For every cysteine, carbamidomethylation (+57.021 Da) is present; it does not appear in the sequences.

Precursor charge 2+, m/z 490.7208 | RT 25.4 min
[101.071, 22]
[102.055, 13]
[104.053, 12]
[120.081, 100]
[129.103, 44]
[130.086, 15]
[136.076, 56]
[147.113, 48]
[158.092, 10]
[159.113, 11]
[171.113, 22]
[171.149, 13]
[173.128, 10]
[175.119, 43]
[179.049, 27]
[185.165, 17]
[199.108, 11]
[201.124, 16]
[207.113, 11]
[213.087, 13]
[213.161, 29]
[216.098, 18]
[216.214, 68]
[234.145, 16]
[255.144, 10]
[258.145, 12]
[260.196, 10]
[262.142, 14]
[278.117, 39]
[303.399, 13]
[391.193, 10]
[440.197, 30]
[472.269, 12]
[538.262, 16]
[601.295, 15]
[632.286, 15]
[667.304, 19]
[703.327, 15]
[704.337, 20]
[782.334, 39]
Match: TPDEFSER
How sure: 99%
Modifications: none | Theoretical neutral mass: 979.4247 Da | Precursor mass error: +2.4 ppm | Intensity explained: 33% | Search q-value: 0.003 | Cleavage: one end was not made by the enzyme | Order taken from the database: S6-E7
Assignments:
y1 175.119
y3 391.193
y4 538.262
y5 667.304
y6 782.334
y7^2 440.197
b2 199.108
y1-17 158.092
a2 171.113
immonium E 102.055
immonium F 120.081

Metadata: The protease here was trypsin. Peptides were fragmented with HCD.